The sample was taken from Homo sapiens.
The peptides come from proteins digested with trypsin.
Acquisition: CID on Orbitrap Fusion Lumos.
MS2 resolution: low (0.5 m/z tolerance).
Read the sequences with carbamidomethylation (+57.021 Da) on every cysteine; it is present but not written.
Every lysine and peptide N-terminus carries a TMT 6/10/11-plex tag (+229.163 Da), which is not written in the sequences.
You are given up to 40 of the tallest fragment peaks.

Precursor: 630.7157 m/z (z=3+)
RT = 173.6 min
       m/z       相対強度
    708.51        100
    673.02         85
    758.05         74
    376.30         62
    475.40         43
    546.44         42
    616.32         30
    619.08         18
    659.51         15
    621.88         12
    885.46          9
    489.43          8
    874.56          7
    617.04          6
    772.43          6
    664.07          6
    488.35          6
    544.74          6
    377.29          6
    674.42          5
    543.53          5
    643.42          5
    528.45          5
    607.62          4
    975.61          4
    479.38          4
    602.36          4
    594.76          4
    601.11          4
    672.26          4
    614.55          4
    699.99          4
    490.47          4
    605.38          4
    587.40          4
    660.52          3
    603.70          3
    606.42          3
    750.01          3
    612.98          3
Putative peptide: TTLESLTQQLAVK
Conf.: 0.99
Calculated mass: 1889.1239 Da; Error: +0.7 ppm; Matched intensity: 78%; Bond coverage: 7 of 12; Protein's organism: Homo sapiens; Observed mass: 1889.125 Da
Peak annotations:
- 376.30: y(1)
- 475.40: y(2)
- 546.44: y(3)
- 659.51: y(4)
- 674.42: b(4)
- 874.56: b(6)
- 975.61: b(7)
- 488.35: b(7)^2+
- 616.32: b(9)^2+
- 673.02: b(10)^2+
- 708.51: b(11)^2+
- 758.05: b(12)^2+
- 528.45: y(3)-H2O
- 377.29: y(1) isotope
- 660.52: y(4) isotope